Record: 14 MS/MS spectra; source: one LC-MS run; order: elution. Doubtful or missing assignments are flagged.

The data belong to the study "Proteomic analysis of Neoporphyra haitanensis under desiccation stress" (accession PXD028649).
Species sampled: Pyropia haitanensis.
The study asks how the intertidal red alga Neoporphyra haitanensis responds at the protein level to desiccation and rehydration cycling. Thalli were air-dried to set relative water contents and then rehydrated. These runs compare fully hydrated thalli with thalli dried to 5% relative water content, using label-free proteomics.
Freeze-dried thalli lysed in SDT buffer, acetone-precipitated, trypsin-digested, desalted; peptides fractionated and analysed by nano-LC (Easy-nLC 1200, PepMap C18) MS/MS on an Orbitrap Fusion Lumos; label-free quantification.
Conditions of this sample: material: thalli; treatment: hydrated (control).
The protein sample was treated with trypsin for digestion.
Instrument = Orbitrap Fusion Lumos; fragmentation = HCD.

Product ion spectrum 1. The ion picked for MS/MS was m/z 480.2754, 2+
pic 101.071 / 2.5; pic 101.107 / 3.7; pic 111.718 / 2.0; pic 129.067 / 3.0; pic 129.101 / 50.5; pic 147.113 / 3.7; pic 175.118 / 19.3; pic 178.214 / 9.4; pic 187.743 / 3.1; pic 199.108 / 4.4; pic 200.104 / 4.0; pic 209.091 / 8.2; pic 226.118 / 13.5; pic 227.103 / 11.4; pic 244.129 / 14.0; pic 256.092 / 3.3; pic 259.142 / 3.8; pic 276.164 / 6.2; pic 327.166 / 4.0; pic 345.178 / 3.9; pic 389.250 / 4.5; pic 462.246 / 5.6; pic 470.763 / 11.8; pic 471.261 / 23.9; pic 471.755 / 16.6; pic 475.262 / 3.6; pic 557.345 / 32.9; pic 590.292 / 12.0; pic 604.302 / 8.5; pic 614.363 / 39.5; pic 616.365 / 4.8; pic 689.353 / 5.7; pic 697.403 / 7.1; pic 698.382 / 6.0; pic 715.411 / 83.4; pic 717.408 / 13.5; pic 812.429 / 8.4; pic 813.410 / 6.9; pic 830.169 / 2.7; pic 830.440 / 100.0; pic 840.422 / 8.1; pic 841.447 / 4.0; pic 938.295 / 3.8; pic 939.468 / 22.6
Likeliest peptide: KDTGPALTR as its M+1 isotope
Reliability: highly likely, 90%
Competing matches: none
Formula: C40H71N13O14; Bond coverage: 7 of 8; Observed mass: 958.536 Da (M+1 peak)
Peak identities: a_1 = 101.107; y_1 = 175.118; b_2-H2O = 226.118; b_2-NH3 = 227.103; b_2 = 244.129; y_2-NH3 = 259.142; y_2 = 276.164; b_3-H2O = 327.166; b_3 = 345.178; y_3 = 389.250; p-H2O(2+) = 470.763; p-NH3(2+) = 471.261; y_5 = 557.345; y_6 = 614.363; y_7-H2O = 697.403; y_7-NH3 = 698.382; y_7 = 715.411; y_8-H2O = 812.429; y_8-NH3 = 813.410; y_8 = 830.440

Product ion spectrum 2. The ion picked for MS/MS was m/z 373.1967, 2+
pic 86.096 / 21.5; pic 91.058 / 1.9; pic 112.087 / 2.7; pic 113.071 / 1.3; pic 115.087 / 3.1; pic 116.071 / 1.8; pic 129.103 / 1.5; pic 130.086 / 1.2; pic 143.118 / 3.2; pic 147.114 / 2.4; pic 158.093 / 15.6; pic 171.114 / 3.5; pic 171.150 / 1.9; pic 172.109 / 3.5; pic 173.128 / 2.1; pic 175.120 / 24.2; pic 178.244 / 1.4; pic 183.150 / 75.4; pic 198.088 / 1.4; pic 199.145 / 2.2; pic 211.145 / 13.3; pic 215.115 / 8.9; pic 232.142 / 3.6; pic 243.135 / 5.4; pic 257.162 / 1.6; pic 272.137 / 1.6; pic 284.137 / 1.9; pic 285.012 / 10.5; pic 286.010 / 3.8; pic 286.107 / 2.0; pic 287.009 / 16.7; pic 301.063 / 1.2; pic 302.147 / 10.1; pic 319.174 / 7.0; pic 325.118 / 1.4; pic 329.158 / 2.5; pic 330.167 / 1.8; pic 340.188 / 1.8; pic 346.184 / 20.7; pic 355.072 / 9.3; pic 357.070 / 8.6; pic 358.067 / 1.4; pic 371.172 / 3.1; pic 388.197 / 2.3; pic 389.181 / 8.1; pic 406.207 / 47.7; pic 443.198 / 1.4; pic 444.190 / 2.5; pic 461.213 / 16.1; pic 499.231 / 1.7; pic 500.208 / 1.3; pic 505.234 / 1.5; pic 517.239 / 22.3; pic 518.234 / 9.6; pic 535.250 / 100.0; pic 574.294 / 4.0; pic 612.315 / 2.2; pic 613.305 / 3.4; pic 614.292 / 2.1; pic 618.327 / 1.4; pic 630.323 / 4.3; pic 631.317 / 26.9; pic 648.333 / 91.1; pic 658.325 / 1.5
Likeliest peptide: PLESSGR
Reliability: almost certain, 99%
Competing matches: none
Formula: C30H52N10O12; Precursor mass error: +3.0 ppm; Bond coverage: 6 of 6; Observed mass: 744.379 Da
Peak identities: imm L/I = 86.096; imm R-NH3 = 112.087; y_1-NH3 = 158.093; y_1 = 175.120; a_2 = 183.150; b_2 = 211.145; y_2-NH3 = 215.115; y_2 = 232.142; internal LE = 243.135; y_3-NH3 = 302.147; y_3 = 319.174; internal LES = 330.167; b_3 = 340.188; y_4-H2O = 388.197; y_4-NH3 = 389.181; y_4 = 406.207; y_5-H2O = 517.239; y_5 = 535.250; y_6-H2O = 630.323; y_6 = 648.333

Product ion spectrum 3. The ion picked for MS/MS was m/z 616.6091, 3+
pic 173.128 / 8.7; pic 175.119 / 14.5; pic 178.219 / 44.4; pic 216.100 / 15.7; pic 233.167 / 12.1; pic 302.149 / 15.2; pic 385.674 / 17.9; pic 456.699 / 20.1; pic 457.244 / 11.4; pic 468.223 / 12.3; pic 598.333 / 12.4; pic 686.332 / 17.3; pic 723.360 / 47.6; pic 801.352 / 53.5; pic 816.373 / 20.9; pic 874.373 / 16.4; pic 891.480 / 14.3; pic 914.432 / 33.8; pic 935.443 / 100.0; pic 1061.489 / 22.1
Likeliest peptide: TNKDDSHNPDWNFTR as its M+1 isotope
Reliability: more likely than not, 75%
Competing matches: none
Observed mass: 1846.805 Da (M+1 peak)
Peak identities: y_1 = 175.119; b_2 = 216.100; b_8(2+) = 456.699; y_7(2+) = 468.223; y_5 = 723.360; y_13(2+) = 816.373; y_7 = 935.443

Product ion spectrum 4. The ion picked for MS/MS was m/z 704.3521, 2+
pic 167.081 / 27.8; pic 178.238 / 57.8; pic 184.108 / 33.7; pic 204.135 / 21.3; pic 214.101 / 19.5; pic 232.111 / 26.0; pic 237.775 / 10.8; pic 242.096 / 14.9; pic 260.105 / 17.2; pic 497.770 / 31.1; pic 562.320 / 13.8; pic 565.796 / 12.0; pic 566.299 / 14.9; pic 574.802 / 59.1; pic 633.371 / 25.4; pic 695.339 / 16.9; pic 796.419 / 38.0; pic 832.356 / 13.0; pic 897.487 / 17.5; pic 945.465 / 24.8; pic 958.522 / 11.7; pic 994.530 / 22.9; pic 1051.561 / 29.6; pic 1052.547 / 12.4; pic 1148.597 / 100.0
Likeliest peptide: QMPGPTYASSAIGK
Reliability: highly likely, 90%
Competing matches: none
Formula: C61H98N16O20S; Precursor mass error: +2.3 ppm; Bond coverage: 6 of 13; Observed mass: 1406.690 Da
Peak identities: y_2 = 204.135; a_2 = 232.111; b_2-H2O = 242.096; b_2 = 260.105; y_10(2+) = 497.770; y_6 = 562.320; y_12-H2O(2+) = 565.796; y_12-H2O(2+) M+1 = 566.299; y_12(2+) = 574.802; p-H2O(2+) = 695.339; y_8 = 796.419; y_10 = 994.530; y_11 = 1051.561; y_12 = 1148.597

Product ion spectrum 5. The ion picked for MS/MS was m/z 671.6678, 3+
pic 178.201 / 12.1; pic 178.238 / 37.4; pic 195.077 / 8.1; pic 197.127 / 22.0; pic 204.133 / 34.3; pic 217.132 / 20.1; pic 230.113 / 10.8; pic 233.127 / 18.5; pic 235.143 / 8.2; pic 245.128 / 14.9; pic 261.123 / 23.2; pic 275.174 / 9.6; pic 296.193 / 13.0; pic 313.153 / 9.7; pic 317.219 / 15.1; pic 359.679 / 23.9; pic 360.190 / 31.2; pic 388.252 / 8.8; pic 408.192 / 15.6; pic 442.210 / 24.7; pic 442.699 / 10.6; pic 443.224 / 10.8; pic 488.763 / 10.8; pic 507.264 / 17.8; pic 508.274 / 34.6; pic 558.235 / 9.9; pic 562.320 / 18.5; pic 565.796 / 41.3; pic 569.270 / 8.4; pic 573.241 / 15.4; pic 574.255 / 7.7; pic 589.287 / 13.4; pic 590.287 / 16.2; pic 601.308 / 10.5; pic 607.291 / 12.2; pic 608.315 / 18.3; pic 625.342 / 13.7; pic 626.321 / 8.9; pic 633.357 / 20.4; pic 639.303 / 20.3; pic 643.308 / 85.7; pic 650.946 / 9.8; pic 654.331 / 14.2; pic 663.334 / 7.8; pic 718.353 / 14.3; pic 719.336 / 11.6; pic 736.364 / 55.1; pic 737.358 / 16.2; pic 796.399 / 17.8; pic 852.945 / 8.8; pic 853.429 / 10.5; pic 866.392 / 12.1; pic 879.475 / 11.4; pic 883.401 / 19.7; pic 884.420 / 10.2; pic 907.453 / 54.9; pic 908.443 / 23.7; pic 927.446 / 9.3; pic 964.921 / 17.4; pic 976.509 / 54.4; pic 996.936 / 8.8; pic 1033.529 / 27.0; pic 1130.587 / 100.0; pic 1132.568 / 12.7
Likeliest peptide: FPYVTQM[Oxidation]PGPT[Dehydrated]YASSAIGK
Reliability: highly likely, 85%
Competing matches: none
Formula: C93H137N21O27S; Precursor mass error: +5.1 ppm; Bond coverage: 13 of 18; Observed mass: 2011.982 Da
Peak identities: y_2 = 204.133; a_2 = 217.132; internal TQ = 230.113; internal PY-CO = 233.127; b_2 = 245.128; internal PY = 261.123; y_3 = 317.219; internal PYV = 360.190; y_4 = 388.252; b_3 = 408.192; y_10(2+) = 488.763; b_4 = 507.264; y_6 = 562.320; y_12(2+) = 565.796; internal PGPT[Dehydrated]YA = 569.270; b_5-H2O = 590.287; b_5 = 608.315; y_7 = 633.357; y_13(2+) = 639.303; b_6-H2O = 718.353; b_6-NH3 = 719.336; b_6 = 736.364; b_7 = 883.401; y_10 = 976.509; y_11 = 1033.529; y_12 = 1130.587

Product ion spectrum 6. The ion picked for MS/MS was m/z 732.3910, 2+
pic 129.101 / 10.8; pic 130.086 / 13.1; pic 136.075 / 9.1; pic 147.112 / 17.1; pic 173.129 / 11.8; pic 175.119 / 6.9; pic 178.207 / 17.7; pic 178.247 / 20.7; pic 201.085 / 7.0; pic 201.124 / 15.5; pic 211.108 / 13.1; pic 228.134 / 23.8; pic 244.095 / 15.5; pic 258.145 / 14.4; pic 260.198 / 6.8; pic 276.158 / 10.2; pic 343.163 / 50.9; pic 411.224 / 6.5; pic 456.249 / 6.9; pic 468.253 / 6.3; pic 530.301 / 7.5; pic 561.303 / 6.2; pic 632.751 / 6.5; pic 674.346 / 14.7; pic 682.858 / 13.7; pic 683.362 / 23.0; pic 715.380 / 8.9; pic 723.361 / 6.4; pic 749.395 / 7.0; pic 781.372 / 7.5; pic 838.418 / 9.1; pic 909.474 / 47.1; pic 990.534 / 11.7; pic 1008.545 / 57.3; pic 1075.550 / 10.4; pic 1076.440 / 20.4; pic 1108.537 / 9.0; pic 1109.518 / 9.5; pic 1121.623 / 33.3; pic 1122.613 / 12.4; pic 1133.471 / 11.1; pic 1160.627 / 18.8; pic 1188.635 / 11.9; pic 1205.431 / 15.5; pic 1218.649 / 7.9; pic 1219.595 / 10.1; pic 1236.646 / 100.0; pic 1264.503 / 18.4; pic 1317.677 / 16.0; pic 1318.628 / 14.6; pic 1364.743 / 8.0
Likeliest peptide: VQDIVAEQLGIEK with a sodium ion in place of a proton (+21.982 Da) (unlocalised)
Reliability: highly likely, 90%
Competing matches: none
Observed mass: 1462.767 Da
Peak identities: y_1-NH3 = 130.086; y_1 = 147.112; b_2-NH3 = 211.108; b_2 = 228.134; internal QD = 244.095; y_2-H2O = 258.145; y_2 = 276.158; b_3 = 343.163; b_4 = 456.249; y_10(2+) = 561.303; y_12-NH3(2+) = 674.346; y_12(2+) = 682.858; y_7 = 838.418; y_8 = 909.474; y_9-H2O = 990.534; y_9 = 1008.545; b_10 = 1075.550; y_10 = 1121.623; a_11 = 1160.627; b_11 = 1188.635; y_11-H2O = 1218.649; y_11-NH3 = 1219.595; y_11 = 1236.646; b_12 = 1317.677

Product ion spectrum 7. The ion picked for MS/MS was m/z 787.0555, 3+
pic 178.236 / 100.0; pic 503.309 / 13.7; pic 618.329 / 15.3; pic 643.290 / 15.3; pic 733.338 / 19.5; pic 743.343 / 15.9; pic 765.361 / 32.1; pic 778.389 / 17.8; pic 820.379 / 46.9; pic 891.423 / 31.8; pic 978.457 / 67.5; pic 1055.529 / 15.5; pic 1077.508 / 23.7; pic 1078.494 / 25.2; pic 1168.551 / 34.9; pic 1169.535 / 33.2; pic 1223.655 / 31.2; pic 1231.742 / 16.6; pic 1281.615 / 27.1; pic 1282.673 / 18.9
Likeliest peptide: TVSFHPESPWIVSASDDQTVR as its M+1 isotope
Reliability: highly likely, 90%
Competing matches: none
Formula: C104H156N28O35; Bond coverage: 7 of 20; Observed mass: 2358.145 Da (M+1 peak)
Peak identities: y_5 = 618.329; y_6 = 733.338; y_7 = 820.379; y_8 = 891.423; y_9 = 978.457; y_10 = 1077.508; b_10 = 1168.551; b_11 = 1281.615

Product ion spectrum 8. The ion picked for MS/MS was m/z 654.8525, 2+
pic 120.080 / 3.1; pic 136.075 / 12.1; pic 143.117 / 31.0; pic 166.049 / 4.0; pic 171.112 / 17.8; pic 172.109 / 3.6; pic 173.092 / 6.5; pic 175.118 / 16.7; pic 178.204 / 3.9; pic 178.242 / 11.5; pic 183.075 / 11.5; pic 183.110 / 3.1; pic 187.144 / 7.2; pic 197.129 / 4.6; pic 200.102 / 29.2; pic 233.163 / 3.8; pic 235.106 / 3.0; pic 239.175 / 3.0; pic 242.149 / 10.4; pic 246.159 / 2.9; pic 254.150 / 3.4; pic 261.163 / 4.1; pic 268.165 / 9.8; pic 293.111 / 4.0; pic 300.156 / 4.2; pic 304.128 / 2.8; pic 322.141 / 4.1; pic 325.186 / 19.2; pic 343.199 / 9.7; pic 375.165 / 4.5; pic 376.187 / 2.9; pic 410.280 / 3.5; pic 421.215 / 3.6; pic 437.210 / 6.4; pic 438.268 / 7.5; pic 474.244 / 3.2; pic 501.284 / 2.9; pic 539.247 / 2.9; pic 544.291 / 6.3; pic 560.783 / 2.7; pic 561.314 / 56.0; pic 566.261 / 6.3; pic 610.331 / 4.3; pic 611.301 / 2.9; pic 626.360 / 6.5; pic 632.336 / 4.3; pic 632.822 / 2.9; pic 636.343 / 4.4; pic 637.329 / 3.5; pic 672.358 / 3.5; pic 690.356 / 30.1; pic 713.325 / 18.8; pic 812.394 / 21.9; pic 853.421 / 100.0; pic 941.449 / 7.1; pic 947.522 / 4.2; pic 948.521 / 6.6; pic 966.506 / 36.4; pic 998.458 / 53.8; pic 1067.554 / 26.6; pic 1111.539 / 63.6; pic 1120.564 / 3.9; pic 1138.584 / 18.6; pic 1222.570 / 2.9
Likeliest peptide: GIATLYEPFAGR[Methyl]
Reliability: more likely than not, 65%
Competing matches: none
Observed mass: 1307.690 Da
Peak identities: imm F = 120.080; imm Y = 136.075; a_2 = 143.117; b_2 = 171.112; y_1-NH3 = 172.109; internal AT = 173.092; b_3 = 242.149; y_2 = 246.159; internal YE = 293.111; b_4-H2O = 325.186; b_4 = 343.199; b_5-H2O = 438.268; y_5-NH3 = 544.291; y_5 = 561.314; y_6 = 690.356; y_7 = 853.421; y_8 = 966.506; y_9 = 1067.554; b_11 = 1120.564; y_10 = 1138.584

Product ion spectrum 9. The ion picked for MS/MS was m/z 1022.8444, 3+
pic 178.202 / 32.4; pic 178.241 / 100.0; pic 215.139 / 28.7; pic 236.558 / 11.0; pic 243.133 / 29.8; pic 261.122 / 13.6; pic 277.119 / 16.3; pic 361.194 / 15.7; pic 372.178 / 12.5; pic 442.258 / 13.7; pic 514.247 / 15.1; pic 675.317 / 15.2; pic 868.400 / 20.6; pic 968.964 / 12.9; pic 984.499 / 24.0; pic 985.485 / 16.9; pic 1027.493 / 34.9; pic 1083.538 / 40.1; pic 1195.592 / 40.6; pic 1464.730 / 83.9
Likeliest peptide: ELFEPYGEVTSIHVPATPAPSGSDAAPTPK as its M+1 isotope
Reliability: about even, 60%
Competing matches: none
Observed mass: 3065.511 Da (M+1 peak)
Peak identities: a_2 = 215.139; b_2 = 243.133; internal PY = 261.122; internal FE = 277.119; y_4 = 442.258; y_11(2+) = 514.247; b_18(2+) = 984.499; y_11 = 1027.493; y_13 = 1195.592; y_16 = 1464.730

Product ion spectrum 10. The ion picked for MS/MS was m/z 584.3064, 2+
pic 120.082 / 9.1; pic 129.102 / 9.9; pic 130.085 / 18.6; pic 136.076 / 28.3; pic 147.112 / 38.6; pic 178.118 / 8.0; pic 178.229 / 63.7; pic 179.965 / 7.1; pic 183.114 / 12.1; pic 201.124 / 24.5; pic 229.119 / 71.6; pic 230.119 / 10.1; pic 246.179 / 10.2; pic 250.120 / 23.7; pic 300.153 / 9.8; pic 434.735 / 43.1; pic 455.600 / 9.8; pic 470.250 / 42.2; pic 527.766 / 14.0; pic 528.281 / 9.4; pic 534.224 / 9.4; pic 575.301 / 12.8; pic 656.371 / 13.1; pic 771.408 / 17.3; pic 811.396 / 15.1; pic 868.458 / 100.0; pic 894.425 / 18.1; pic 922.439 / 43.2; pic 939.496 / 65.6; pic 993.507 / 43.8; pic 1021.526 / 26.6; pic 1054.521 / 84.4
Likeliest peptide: LDAPDIFGAVK with a sodium ion in place of a proton (+21.982 Da) (unlocalised)
Reliability: highly likely, 90%
Competing matches: none
Observed mass: 1166.598 Da
Peak identities: imm F = 120.082; y_1-H2O = 129.102; y_1-NH3 = 130.085; y_1 = 147.112; a_2 = 201.124; b_2 = 229.119; y_2 = 246.179; b_3 = 300.153; y_8(2+) = 434.735; y_9(2+) = 470.250; y_10(2+) = 527.766; b_5 = 534.224; p-H2O(2+) = 575.301; y_7 = 771.408; y_8 = 868.458; b_9 = 922.439; y_9 = 939.496; y_10 = 1054.521

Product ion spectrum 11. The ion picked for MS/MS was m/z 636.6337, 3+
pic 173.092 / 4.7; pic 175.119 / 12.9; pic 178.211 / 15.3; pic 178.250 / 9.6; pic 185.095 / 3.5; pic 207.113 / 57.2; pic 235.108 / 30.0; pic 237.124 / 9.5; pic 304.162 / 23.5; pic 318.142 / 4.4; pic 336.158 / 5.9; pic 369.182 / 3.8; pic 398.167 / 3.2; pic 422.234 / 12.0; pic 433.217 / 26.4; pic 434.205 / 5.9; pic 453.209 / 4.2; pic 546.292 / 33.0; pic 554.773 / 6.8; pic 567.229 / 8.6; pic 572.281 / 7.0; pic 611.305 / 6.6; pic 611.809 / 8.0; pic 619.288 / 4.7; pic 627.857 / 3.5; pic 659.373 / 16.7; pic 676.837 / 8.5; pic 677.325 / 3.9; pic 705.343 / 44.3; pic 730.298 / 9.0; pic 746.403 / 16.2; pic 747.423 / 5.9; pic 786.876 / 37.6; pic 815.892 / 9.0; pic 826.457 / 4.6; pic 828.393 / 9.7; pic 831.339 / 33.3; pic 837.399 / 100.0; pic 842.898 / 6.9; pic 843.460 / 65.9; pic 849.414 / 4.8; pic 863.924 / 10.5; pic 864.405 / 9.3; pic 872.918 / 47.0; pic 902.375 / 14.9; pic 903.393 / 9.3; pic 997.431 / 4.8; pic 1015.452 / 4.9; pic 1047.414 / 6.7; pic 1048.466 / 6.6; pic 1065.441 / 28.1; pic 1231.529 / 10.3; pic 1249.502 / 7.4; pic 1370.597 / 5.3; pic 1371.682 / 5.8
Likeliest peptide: YATYGMLAGDPSILEER + a sodium ion in place of a proton (+21.982 Da) (site open)
Reliability: highly likely, 90%
Competing matches: none
Observed mass: 1906.879 Da
Peak identities: internal AT = 173.092; y_1 = 175.119; internal PS = 185.095; a_2 = 207.113; b_2 = 235.108; y_2 = 304.162; b_3-H2O = 318.142; b_3 = 336.158; y_7(2+) = 422.234; y_4 = 546.292; y_10(2+) = 554.773; y_11(2+) = 611.305; y_11(2+) M+1 = 611.809; y_5 = 659.373; y_12(2+) = 676.837; y_13(2+) = 705.343; y_6 = 746.403; y_14(2+) = 786.876; y_15-H2O(2+) = 828.393; y_15(2+) = 837.399; y_7 = 843.460; y_16-H2O(2+) = 863.924; y_16-NH3(2+) = 864.405; y_16(2+) = 872.918; b_10-H2O = 1047.414; b_10 = 1065.441; b_12-H2O = 1231.529; b_12 = 1249.502

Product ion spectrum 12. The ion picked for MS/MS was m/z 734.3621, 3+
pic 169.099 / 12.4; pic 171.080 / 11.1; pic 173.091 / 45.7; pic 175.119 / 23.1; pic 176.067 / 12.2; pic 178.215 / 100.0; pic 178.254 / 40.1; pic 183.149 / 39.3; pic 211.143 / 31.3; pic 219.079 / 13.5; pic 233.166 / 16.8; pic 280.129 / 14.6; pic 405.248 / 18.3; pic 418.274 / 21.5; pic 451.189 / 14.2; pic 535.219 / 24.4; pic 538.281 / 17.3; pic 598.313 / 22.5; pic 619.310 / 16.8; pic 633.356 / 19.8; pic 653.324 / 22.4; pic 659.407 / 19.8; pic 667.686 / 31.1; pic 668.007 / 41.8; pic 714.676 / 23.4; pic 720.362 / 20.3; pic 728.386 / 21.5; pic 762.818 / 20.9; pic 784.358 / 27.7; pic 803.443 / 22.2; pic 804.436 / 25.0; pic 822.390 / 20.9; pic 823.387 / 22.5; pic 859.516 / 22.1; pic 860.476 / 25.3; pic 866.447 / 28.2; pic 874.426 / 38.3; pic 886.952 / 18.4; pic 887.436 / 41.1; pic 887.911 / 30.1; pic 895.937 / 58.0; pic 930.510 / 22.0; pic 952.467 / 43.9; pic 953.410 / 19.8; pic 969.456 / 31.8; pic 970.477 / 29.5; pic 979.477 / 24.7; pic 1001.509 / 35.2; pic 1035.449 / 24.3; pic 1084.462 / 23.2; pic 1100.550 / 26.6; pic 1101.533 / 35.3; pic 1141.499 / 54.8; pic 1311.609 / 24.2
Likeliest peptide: EAPLFTEQDTTASILQTGIK and a calcium ion in place of two protons (+37.947 Da), position not fixed by the fragments
Reliability: about even, 40%
Competing matches: none
Observed mass: 2200.064 Da
Peak identities: a_2 = 173.091; b_3-H2O = 280.129; y_4 = 418.274; y_6 = 659.407; y_15(2+) = 822.390; y_8 = 859.516; y_16(2+) = 895.937; y_17(2+) = 952.467

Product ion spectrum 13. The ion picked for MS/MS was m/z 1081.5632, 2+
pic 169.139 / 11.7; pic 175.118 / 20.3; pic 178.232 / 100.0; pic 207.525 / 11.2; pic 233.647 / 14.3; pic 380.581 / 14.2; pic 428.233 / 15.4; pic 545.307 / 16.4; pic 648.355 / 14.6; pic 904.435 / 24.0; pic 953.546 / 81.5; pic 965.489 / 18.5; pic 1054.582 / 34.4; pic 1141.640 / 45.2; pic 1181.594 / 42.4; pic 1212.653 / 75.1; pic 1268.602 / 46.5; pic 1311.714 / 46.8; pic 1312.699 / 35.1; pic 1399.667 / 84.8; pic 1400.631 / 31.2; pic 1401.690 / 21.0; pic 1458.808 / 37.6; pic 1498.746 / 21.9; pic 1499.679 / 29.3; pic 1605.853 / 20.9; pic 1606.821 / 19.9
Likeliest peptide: AVADAEFFVASTPPTLAGE[Methyl]VR
Reliability: less likely, 35%
Competing matches: none
Observed mass: 2161.112 Da
Peak identities: y_1 = 175.118; y_5 = 545.307; y_9 = 953.546; y_10 = 1054.582; y_11 = 1141.640; y_12 = 1212.653; y_13 = 1311.714; y_14 = 1458.808; y_15 = 1605.853

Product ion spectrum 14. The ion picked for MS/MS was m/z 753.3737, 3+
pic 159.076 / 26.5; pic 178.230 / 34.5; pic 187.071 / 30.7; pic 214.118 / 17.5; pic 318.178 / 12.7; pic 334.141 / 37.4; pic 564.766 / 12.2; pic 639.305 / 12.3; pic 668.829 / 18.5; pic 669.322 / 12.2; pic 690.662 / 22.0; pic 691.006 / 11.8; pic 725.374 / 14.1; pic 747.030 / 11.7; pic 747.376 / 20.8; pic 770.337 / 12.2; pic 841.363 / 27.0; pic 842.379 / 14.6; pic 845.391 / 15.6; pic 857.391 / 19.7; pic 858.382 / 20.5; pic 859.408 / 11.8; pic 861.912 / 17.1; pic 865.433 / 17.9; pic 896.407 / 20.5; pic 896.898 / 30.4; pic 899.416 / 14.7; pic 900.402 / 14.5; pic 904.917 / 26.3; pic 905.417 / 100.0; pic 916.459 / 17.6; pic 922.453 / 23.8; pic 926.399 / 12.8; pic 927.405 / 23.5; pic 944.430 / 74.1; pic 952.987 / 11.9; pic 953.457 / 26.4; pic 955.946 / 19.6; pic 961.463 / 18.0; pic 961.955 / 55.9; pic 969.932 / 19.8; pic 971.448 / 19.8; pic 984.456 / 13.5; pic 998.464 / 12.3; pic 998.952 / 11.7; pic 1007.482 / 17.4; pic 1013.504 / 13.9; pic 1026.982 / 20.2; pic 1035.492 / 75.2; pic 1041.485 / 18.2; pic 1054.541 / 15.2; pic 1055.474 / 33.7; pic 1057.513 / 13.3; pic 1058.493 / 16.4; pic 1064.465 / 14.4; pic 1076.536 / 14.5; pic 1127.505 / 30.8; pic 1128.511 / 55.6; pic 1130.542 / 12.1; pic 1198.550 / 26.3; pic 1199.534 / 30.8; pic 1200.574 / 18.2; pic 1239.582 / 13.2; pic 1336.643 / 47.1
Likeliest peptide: FPSQSYLVPYSELSSIYQK + a sodium ion in place of a proton (+21.982 Da) (site open)
Reliability: less likely, 25%
Competing matches: none
Observed mass: 2257.099 Da
Peak identities: y_11(2+) = 668.829; y_6 = 725.374; p-H2O(3+) = 747.376; b_8 = 922.453; y_17(2+) = 1007.482; y_9-H2O = 1058.493; y_9 = 1076.536; y_10 = 1239.582; y_11 = 1336.643